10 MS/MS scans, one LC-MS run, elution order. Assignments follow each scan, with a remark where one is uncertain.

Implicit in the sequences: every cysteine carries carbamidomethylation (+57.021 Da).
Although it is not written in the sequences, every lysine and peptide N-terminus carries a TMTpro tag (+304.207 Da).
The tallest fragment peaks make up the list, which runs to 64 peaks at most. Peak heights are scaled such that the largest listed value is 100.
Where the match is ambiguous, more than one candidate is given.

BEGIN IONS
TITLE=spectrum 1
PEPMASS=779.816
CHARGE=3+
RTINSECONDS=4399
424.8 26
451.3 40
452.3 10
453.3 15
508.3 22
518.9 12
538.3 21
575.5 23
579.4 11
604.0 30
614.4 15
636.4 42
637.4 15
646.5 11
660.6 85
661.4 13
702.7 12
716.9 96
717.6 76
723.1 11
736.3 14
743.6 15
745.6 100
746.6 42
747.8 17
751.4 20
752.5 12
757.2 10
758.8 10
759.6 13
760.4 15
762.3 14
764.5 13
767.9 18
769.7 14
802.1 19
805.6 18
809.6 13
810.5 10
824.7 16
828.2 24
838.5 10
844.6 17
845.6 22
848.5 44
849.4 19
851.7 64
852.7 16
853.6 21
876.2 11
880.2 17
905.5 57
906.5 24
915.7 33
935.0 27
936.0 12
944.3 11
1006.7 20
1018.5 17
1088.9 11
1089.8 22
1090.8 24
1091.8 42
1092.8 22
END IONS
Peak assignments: y1 = 451.3, y2 = 508.3, y3 = 579.4, y4 = 636.4, y5 = 751.4, y6 = 848.5, y7 = 905.5, y7++ = 453.3, y8 = 1018.5, b4++ = 518.9, b5++ = 575.5, b6++ = 604.0, b7++ = 660.6, b8++ = 716.9, b9++ = 745.6, b11++ = 851.7, b12++ = 880.2, b13++ = 915.7, b14++ = 944.3, y1 M+1 = 452.3, y4 M+1 = 637.4, y5 M+1 = 752.5, y6 M+1 = 849.4
Best candidate: KGEILGLLGPN(deam)GAGK
Probability correct: 99%
Other possibilities: none close
Modifications: deamidation on N11 | Chemical formula: C87[13C]21H184N20[15N]6O29 | Matched intensity: 51% | Bonds covered: 11 of 14 | Stretches of unproven order: K1-I4

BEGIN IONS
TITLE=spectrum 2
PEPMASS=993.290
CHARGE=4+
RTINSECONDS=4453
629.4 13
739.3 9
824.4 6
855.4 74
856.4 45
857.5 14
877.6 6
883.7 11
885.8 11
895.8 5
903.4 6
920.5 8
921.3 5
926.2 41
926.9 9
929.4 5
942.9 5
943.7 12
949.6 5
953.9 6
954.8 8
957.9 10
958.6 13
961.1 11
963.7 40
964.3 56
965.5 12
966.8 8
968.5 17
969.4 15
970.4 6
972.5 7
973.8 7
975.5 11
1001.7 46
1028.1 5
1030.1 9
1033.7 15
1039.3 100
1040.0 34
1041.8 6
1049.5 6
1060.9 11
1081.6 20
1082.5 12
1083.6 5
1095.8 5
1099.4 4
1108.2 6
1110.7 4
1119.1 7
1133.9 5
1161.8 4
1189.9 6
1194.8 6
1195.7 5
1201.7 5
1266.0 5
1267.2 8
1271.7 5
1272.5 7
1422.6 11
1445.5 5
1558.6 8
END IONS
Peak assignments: y7 = 855.4, y8 = 968.5, y9 = 1081.6, y25+++ = 1060.9, b5 = 903.4, b10++ = 885.8, b14+++ = 739.3, b19+++ = 926.2, b20+++ = 963.7, b22+++ = 1039.3, b6-H2O = 972.5, y16-NH3++ or y16-H2O++ = 926.9, y7 M+1 = 856.4, y9 M+1 = 1082.5
Best candidate: VICILSHPIKN(deam)TNDANSCQIIIPQNQVNR with an M+1 precursor
Probability correct: 30%
Other possibilities: VICILSHPIKNTN(deam)DANSCQIIIPQNQVNR with an M+1 precursor 25%; VICILSHPIKNTNDAN(deam)SCQIIIPQNQVNR with an M+1 precursor 5%; VICILSHPIKNTNDANSCQIIIPQNQVN(deam)R with an M+1 precursor 5%

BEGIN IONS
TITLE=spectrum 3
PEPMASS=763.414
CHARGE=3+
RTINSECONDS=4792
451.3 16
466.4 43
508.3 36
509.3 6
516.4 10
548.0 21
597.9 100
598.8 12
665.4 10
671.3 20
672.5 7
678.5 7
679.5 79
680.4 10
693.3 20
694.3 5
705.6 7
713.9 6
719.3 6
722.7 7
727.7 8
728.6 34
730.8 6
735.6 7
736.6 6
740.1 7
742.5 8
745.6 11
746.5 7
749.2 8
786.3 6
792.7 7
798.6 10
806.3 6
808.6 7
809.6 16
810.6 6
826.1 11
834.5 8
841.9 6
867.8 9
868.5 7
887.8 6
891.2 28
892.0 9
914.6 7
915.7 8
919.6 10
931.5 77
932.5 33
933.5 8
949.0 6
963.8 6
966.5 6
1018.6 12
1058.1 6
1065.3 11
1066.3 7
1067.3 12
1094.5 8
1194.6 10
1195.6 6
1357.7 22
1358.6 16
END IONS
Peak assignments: y1 = 451.3, y2 = 508.3, y3 = 671.3, y4 = 834.5, y5 = 931.5, y5++ = 466.4, y6 = 1094.5, y6++ = 548.0, y10++ = 798.6, y13++ = 949.0, b7++ = 516.4, b8 = 1194.6, b8++ = 597.9, b9 = 1357.7, b9++ = 679.5, b10++ = 727.7, b11++ = 809.6, b12++ = 891.2, b13++ = 919.6, b4 or y8++ = 693.3, y2 M+1 = 509.3, y3 M+1 = 672.5, y5 M+1 = 932.5, b8 M+1 = 1195.6, b9 M+1 = 1358.6
Best candidate: SPGFPLQYYPYYGK
Probability correct: 99%
Other possibilities: none close
Modifications: only the fixed ones | Chemical formula: C100[13C]14H160N18[15N]4O27 | Matched intensity: 65% | Bonds covered: 9 of 13 | Stretches of unproven order: P2-F4, P5-Q7

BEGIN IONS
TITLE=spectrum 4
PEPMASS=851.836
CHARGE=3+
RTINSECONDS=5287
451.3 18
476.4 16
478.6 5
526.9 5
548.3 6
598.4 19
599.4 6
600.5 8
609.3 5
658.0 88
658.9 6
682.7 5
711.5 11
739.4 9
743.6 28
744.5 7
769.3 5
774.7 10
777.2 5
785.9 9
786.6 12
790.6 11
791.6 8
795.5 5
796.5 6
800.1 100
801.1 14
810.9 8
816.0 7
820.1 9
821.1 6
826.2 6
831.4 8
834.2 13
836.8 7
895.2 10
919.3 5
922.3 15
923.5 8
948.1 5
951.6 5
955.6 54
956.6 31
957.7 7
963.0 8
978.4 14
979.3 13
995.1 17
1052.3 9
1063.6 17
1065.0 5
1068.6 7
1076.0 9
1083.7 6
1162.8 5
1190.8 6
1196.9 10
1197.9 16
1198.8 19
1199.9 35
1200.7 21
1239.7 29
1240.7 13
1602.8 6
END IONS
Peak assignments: y1 = 451.3, y2 = 598.4, y3 = 711.5, y5 = 955.6, y6 = 1068.6, y8 = 1239.7, y11 = 1602.8, y13++ = 1076.0, b3 = 951.6, b3++ = 476.4, b4++ = 526.9, b5 = 1199.9, b5++ = 600.5, b6++ = 658.0, b8++ = 743.6, b9++ = 800.1, b11++ = 922.3, b12++ = 978.4, b13++ = 1052.3, y2 M+1 = 599.4, y5 M+1 = 956.6, b5 M+1 = 1200.7, y8 M+1 = 1240.7
Best candidate: VKDTFN(deam)GNLPFLFK
Probability correct: 95%
Other possibilities: none close
Modifications: deamidation on N6 | Chemical formula: C103[13C]21H192N20[15N]6O30 | Matched intensity: 61% | Bonds covered: 10 of 13 | Stretches of unproven order: K2-D3, G7-N8, P10-F11

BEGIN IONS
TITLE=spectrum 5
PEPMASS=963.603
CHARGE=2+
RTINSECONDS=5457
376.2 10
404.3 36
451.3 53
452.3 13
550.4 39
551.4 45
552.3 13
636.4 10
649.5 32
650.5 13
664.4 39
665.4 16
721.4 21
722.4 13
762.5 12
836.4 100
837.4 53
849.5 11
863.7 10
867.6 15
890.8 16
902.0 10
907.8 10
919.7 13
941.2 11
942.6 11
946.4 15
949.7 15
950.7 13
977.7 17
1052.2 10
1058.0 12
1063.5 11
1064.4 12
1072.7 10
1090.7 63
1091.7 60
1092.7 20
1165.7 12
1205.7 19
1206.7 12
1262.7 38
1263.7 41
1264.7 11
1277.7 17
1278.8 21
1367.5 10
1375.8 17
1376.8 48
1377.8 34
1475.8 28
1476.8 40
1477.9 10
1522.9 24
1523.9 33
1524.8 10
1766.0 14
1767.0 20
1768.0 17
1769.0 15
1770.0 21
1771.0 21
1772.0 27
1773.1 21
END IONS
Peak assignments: y1 = 451.3, y2 = 550.4, y3 = 649.5, y4 = 762.5, y5 = 863.7, y6 = 977.7, y7 = 1090.7, y8 = 1205.7, y9 = 1262.7, y10 = 1375.8, y11 = 1522.9, b1 = 404.3, b2 = 551.4, b3 = 664.4, b4 = 721.4, b5 = 836.4, b6 = 949.7, b7 = 1063.5, b9 = 1277.7, b10 = 1376.8, b11 = 1475.8, y7-H2O = 1072.7, a1 = 376.2, a3 = 636.4, y1 M+1 = 452.3, b2 M+1 = 552.3, y3 M+1 = 650.5, b3 M+1 = 665.4, b5 M+1 = 837.4, y8 M+1 = 1206.7, b10 M+1 = 1377.8
Best candidate: VFIGN(deam)LNTLVVK
Probability correct: 99%
Other possibilities: none close
Modifications: deamidation on N5 | Chemical formula: C78[13C]14H154N16[15N]4O23 | Matched intensity: 59% | Bonds covered: 11 of 11 | Stretches of unproven order: none

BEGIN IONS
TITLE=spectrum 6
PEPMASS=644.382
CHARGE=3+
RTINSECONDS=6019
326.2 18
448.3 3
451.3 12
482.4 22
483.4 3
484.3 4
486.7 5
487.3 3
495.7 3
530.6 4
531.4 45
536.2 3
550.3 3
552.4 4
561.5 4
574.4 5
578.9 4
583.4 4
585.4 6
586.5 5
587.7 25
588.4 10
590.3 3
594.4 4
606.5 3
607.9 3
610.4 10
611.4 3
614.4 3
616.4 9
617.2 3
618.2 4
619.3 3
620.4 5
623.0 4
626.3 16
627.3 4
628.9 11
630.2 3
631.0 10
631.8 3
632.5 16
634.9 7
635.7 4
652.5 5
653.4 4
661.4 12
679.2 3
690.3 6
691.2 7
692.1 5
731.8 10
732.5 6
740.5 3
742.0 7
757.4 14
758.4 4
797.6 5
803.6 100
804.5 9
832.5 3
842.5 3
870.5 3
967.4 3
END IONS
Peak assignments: y3 = 326.2, y4 = 482.4, y5 = 610.4, y6 = 757.4, y7 = 870.5, b5 = 832.5, b8++ = 531.4, b9++ = 587.7, b10++ = 661.4, b12++ = 803.6, y4 M+1 = 483.4, y5 M+1 = 611.4, y6 M+1 = 758.4
Best candidate: ALETLTGALFQRPPL
Probability correct: 99%
Other possibilities: none close
Modifications: only the fixed ones | Chemical formula: C83[13C]7H148N20[15N]2O24 | Matched intensity: 49% | Bonds covered: 6 of 14 | Stretches of unproven order: A1-L5, T6-A8, P13-L15

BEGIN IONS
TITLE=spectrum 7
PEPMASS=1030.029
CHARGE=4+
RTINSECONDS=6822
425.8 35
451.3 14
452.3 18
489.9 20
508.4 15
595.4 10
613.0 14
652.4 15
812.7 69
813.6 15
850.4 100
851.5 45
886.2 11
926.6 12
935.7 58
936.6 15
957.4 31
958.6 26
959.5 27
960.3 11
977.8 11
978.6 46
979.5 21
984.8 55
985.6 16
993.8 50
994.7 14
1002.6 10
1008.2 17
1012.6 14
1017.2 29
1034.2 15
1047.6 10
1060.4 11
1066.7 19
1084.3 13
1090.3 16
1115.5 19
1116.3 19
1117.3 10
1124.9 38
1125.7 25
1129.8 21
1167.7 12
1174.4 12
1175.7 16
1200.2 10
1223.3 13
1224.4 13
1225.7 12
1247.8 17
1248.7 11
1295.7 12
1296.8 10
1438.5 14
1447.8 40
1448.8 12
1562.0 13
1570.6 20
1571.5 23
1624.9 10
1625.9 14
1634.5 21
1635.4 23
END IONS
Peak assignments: y1 = 451.3, y2 = 508.4, y3 = 595.4, y4 = 652.4, y6 = 850.4, y6++ = 425.8, y8 = 978.6, y8++ = 489.9, y10++ = 613.0, y16++ = 935.7, y17++ = 1017.2, y18++ = 1066.7, y20++ = 1174.4, y21++ = 1247.8, b1 = 452.3, b5 = 957.4, b7 = 1167.7, b8 = 1295.7, b11++ = 812.7, b14++ = 993.8, b16++ = 1124.9, b18++ = 1225.7, b24++ = 1570.6, b26++ = 1634.5, y6 M+1 = 851.5, y8 M+1 = 979.5, b8 M+1 = 1296.8
Best candidate: FPFFNPIQTQVFNTVYN(deam)SDDNVFVGAPTGSGK
Probability correct: 35%
Other possibilities: FPFFNPIQTQVFNTVYNSDDN(deam)VFVGAPTGSGK 15%; FPFFNPIQTQVFN(deam)TVYNSDDNVFVGAPTGSGK 15%; FPFFNPIQTQ(deam)VFNTVYNSDDNVFVGAPTGSGK 15%
Localization is not certain.

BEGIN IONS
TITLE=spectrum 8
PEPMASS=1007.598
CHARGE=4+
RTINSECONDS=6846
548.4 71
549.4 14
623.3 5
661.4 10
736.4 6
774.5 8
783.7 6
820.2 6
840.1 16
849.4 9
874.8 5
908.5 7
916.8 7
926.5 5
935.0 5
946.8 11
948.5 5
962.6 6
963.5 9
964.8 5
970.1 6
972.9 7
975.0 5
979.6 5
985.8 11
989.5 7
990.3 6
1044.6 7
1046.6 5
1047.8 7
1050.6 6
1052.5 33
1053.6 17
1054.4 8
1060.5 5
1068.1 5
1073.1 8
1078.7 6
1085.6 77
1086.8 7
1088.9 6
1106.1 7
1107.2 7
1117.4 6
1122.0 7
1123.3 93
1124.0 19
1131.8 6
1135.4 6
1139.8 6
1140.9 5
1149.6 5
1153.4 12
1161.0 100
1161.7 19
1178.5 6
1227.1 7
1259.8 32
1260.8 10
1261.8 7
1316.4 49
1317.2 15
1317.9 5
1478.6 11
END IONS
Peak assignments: y2 = 548.4, y3 = 661.4, y4 = 774.5, b9++ = 840.1, b12++ = 946.8, b16++ = 1153.4, b19++ = 1259.8, b20++ = 1316.4, b23++ = 1478.6, y2 M+1 = 549.4
Best candidate: N(deam)DEELNKLLGGVTIAQGGVLPNIQAVLLPK
Probability correct: 50%
Other possibilities: NDEELN(deam)KLLGGVTIAQGGVLPNIQAVLLPK 35%
Localization is not certain.

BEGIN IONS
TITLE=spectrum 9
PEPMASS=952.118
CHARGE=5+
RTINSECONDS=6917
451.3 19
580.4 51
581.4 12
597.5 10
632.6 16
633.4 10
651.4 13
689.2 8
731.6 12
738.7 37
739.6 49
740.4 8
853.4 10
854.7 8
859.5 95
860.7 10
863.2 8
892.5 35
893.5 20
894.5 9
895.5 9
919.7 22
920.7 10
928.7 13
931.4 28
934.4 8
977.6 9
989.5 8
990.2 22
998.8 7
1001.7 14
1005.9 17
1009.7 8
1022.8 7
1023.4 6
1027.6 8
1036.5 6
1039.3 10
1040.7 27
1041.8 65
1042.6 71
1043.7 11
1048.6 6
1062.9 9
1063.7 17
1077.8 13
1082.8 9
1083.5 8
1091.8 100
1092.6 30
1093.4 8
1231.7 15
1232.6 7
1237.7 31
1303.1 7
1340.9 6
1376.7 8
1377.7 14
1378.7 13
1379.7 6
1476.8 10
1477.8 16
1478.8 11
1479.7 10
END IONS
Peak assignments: y1 = 451.3, y2 = 580.4, y3 = 651.4, y4 = 738.7, y24+++ = 1001.7, b16++ = 1042.6, b30+++ = 1237.7, y2 M+1 = 581.4
Best candidate: FDGALNVDLTEFQTN(deam)LVPYPRIHFPLATYAPVISAEK
Probability correct: 25%
Other possibilities: FDGALN(deam)VDLTEFQTNLVPYPRIHFPLATYAPVISAEK 10%; FDGALNVDLTEFQ(deam)TNLVPYPRIHFPLATYAPVISAEK 10%
Localization is not certain.

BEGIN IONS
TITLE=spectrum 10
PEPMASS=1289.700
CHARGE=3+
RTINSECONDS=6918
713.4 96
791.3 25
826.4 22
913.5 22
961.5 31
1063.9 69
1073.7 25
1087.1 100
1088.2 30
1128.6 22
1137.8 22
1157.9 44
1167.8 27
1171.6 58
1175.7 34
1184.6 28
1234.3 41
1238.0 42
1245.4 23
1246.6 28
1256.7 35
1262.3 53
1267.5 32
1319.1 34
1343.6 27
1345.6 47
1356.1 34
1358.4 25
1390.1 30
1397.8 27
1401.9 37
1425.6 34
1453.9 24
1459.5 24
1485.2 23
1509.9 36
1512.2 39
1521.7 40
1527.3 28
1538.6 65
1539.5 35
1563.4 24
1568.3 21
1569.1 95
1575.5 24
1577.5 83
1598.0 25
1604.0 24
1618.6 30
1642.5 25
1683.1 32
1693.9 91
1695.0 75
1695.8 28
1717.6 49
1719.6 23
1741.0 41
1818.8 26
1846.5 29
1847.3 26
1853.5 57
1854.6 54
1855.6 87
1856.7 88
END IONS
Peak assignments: y7 = 713.4, y8 = 826.4, y9 = 913.5, y11 = 1171.6, y16 = 1693.9, y17++ = 1063.9, y25++ = 1538.6, y26++ = 1604.0, b4 = 791.3, b6 = 961.5, b10 = 1425.6, b12 = 1741.0, b13++ = 1087.1, b22++ = 1577.5, b28++ = 1846.5, b22-H2O++ = 1568.3, a10 = 1397.8, y14 or y24++ = 1509.9, y16 M+1 = 1695.0
Best candidate: ELLMGIFEMGWEKPSPIQEESIPIALSGR with an M+1 precursor
Probability correct: 98%
Other possibilities: none close
Modifications: only the fixed ones | Chemical formula: C163[13C]14H283N37[15N]4O50S2 | Matched intensity: 37% | Bonds covered: 11 of 28 | Stretches of unproven order: E1-L3, G5-I6, F7-G10, W11-E12, P14-Q18, P23-G28

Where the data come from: organism=Homo sapiens. Experimental condition: material: retina (macular punch inferior to fovea); mixed in multiplex: post-mortem interval 12 h and 18 h, 7 donors; fraction: high pH fraction 35% acetonitrile. Protease used: trypsin. The spectra come from Orbitrap Eclipse, and fragmentation was by CID. Expect fragment mass errors of up to 0.5 m/z.